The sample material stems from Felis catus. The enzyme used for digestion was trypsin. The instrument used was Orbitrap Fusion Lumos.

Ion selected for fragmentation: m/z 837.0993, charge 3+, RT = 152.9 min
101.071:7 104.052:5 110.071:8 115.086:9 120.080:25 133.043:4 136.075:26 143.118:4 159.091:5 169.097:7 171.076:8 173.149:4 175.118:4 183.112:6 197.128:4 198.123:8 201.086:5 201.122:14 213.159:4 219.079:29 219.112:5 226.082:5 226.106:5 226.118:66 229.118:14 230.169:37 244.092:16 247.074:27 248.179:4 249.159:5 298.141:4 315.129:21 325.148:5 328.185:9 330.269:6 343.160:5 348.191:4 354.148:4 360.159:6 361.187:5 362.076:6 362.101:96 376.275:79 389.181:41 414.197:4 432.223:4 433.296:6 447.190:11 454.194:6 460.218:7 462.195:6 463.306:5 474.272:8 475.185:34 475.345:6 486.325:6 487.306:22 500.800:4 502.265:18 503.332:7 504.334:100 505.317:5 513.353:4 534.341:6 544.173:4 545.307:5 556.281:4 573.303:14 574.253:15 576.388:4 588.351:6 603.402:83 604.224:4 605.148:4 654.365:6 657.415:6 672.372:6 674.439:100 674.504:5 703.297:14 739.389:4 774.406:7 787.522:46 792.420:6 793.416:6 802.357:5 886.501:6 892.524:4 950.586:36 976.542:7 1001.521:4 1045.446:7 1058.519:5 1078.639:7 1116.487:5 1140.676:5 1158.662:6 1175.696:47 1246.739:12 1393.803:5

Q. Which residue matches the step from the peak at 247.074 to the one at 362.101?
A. Measured gap 115.027 versus residue mass 115.027: a match to aspartate (D).

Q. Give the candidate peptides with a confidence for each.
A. DMDLVEVNEAFAPQYLAVQK[+229.1629]
Est. probability: 99%

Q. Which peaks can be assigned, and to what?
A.
101.071,Imm-Q
104.052,Imm-M
120.080,Imm-F
136.075,Imm-Y
169.097,AP internal
198.123,PQ-CO internal
201.086,EA internal
201.122,DL-CO internal
213.159,LV internal
219.079,a2
219.112,AF internal
226.082,NE-H2O internal
226.118,PQ internal
229.118,DL internal
230.169,cleaved tag
244.092,NE internal
247.074,b2
315.129,NEA internal
325.148,EVN-H2O internal
328.185,DLV internal
343.160,EVN internal
348.191,YLA internal
360.159,MDL internal
362.101,b3
376.275,y1
389.181,PQY internal
414.197,VNEA internal
447.190,a4
460.218,APQY internal
462.195,NEAF internal
475.185,b4
486.325,y2-H2O
487.306,y2-NH3
502.265,PQYL internal
504.334,y2
573.303,PQYLA internal
574.253,b5
588.351,y8^2+
603.402,y3
657.415,y4-NH3
672.372,PQYLAV internal
674.439,y4
703.297,b6
787.522,y5
802.357,b7
950.586,y6
1045.446,b9
1078.639,y7
1116.487,b10
1158.662,y8-NH3
1175.696,y8
1246.739,y9
1393.803,y10

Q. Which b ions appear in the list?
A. b2, b3, b4, b5, b6, b7, b9 and b10.

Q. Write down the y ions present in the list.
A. y1, y2, y3, y4, y5, y6, y7, y8, y9 and y10.

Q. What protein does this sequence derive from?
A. Acetyl-CoA acyltransferase 2 (ACAA2, A0ABI7Y556), residues 313 to 332.